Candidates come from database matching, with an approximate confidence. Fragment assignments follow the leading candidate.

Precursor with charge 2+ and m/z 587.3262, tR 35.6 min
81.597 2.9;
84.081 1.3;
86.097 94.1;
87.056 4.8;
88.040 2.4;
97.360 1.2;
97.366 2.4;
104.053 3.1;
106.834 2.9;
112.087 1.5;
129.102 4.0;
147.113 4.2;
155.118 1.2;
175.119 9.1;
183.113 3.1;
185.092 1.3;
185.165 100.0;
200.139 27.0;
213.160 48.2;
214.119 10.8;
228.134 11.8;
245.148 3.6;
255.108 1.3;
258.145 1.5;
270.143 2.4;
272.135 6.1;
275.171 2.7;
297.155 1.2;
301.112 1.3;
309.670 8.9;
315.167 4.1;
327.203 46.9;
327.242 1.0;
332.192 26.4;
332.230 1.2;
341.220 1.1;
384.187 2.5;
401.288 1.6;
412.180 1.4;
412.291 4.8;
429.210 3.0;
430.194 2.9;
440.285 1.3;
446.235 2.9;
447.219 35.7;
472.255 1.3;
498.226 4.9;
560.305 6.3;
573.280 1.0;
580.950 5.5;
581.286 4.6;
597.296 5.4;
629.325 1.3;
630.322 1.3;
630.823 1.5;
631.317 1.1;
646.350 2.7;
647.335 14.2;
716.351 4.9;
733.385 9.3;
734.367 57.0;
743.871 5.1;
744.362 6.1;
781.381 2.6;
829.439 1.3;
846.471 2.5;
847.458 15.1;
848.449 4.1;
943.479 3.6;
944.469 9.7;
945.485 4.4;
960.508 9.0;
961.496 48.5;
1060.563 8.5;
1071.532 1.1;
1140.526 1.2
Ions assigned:
84.081  imm. K-NH3
86.097  imm. L/I
87.056  imm. N
129.102  y1-H2O
147.113  y1
185.165  a2
200.139  internal NI-CO
213.160  b2
214.119  internal VN
228.134  internal NI
258.145  y2-NH3
275.171  y2
301.112  internal N[Deamidated]GQ
315.167  y3-NH3
327.203  b3
332.192  y3
412.291  a4
429.210  y4-H2O
430.194  y4-NH3
440.285  b4
447.219  y4
560.305  y5
629.325  y6-H2O
647.335  y6
716.351  y7-H2O
734.367  y7
829.439  y8-H2O
847.458  y8
943.479  y9-H2O
944.469  y9-NH3
961.496  y9
1060.563  y10
Best match: IVNISSIN[Deamidated]GQK [almost certain]
Modifications: deamidation on N8 | Share of listed intensity explained: 81% | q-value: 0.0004

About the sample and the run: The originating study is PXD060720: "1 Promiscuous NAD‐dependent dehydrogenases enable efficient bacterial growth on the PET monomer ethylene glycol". Source species: Paracoccus denitrificans SD1. Sample conditions: material: cells. The enzyme used for digestion was trypsin. Fragmentation by HCD; spectra measured on Orbitrap Exploris 480.